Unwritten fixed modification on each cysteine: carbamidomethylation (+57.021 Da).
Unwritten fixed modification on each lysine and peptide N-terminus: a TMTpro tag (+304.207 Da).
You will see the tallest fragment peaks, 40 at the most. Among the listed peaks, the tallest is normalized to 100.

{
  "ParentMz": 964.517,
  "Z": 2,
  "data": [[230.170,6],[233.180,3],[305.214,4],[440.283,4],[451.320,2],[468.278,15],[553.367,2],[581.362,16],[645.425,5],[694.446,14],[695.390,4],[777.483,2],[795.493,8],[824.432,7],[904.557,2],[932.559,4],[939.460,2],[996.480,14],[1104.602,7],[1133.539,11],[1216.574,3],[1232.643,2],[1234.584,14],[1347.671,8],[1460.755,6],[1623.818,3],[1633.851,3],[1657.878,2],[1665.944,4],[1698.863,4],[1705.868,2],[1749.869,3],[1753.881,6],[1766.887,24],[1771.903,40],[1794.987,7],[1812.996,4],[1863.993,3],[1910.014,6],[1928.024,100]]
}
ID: YLLDGMRTEEIQR
Confidence: 90%
Explained intensity: 49%; Cleavages seen: 3 of 12; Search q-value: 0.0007; Protein: Ubiquitin carboxyl-terminal hydrolase 16 (USP16, A0A9F2RAJ7); Residues: 307-319; Organism: Python bivittatus; Measured neutral mass: 1927.019 Da; Order not shown by the fragments: D4-R13
Interpreted peaks:
305.21 → tag ion
440.28 → a(1)
468.28 → b(1)
553.37 → a(2)
581.36 → b(2)
694.45 → b(3)
1216.57 → y(10)-18
1234.58 → y(10)
1347.67 → y(11)
1460.76 → y(12)
1928.02 → precursor

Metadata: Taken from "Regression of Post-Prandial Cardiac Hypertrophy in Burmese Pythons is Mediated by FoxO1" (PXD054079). The sample derives from Python bivittatus. Sample details: material: heart ventricle tissue; mixed: pooled feeding timepoints (TMT multiplex). Proteins were proteolysed with trypsin. Instrument | Q Exactive HF-X. Charge deconvolution was applied to those fragments whose charge was readable.